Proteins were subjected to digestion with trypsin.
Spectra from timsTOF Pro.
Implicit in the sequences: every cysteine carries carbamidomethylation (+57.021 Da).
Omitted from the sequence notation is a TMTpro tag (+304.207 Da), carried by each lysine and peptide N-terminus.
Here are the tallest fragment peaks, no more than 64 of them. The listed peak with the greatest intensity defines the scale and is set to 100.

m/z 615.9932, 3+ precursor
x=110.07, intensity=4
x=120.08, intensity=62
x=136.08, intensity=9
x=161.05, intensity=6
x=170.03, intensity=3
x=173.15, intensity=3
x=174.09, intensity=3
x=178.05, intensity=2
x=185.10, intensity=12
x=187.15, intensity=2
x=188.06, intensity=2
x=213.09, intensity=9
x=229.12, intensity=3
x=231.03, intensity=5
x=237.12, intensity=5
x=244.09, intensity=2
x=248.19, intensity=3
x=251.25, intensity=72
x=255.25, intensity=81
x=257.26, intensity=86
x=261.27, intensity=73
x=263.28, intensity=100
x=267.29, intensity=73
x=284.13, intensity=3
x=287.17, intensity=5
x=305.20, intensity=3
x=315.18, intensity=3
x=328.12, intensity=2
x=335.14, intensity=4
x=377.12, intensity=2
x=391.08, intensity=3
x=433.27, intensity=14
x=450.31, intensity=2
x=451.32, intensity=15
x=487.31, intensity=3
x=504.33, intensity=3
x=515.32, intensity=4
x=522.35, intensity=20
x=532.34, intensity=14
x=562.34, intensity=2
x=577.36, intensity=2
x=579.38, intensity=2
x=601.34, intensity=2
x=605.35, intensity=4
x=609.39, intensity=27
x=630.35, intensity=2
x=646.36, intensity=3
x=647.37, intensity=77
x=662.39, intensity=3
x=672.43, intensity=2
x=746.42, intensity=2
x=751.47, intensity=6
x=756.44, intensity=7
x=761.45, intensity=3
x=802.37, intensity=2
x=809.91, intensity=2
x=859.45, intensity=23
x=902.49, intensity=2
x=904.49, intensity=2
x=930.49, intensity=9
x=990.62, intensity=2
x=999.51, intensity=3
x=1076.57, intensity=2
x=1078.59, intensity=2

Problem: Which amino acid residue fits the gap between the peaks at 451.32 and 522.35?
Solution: Observed 71.03, residue mass 71.04, matched to alanine (A).

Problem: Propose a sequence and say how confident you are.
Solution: QVDPDACFSAK (99%)

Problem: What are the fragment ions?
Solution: {"647.37": "b3", "120.08": "immonium F", "609.39": "y3", "859.45": "b5", "522.35": "y2", "451.32": "y1", "433.27": "b1", "532.34": "b2", "930.49": "b6", "756.44": "y4", "515.32": "b2-NH3", "305.20": "y3^2+", "630.35": "b3-NH3", "902.49": "a6"}

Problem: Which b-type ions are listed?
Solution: b1, b2, b3, b5 and b6.

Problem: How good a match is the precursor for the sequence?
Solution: From the calculated m/z, 615.9935, an error of -0.5 ppm follows.

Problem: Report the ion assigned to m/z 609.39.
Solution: Ion y3 is the peak at m/z 609.39: the last 3 residues (SAK), charge 1+.

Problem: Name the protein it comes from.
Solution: Non-selective voltage-gated ion channel VDAC1 (I79_004334, G3H2C6), residues 226 to 236; number of other genes with the same peptide: 4.